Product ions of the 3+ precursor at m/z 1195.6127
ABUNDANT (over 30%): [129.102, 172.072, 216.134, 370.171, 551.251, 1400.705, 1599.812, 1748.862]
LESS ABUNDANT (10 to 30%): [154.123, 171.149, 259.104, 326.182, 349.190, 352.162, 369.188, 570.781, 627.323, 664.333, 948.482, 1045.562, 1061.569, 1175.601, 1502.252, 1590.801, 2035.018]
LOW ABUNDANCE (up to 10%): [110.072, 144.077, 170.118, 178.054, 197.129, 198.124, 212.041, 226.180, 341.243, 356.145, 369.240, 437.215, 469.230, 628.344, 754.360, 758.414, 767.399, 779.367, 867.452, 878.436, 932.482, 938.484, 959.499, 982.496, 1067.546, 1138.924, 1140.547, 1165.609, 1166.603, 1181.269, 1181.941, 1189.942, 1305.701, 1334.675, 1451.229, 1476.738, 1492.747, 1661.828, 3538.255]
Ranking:
#1 (carb)-QSKPVTTPEEIAQVATISANGDKDIGNIISDAMK	possible, 40%
#2 another sequence or form	possible, 60%
Measured neutral mass: 3583.816 Da
Assignments:
m/z 129.102: y1-H2O
m/z 144.077: a1
m/z 172.072: b1
m/z 197.129: PV internal
m/z 198.124: SK-H2O internal
m/z 216.134: SK internal
m/z 259.104: b2
m/z 349.190: y3
m/z 356.145: PEE internal
m/z 369.188: b3-H2O
m/z 370.171: b3-NH3
m/z 469.230: PEEI internal
m/z 551.251: y5
m/z 570.781: b10++
m/z 627.323: b11++
m/z 664.333: y6
m/z 767.399: b7-H2O
m/z 948.482: y9
m/z 1061.569: y10
m/z 1140.547: b10
m/z 1166.603: y23++
m/z 1189.942: p-NH3+++
m/z 1400.705: y27++
m/z 1451.229: y28++
m/z 1476.738: y14
m/z 1492.747: y29-H2O++
m/z 1599.812: y31++
m/z 1661.828: y16
m/z 1748.862: y17

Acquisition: In terms of species, the sample is from Mus musculus. Sample details: strain: NIH3T3; material: cell lysate; extract: biotinylated 20(S)-hydroxycholesterol probe pulldown. Digestion protease: trypsin. Precursors were fragmented using HCD.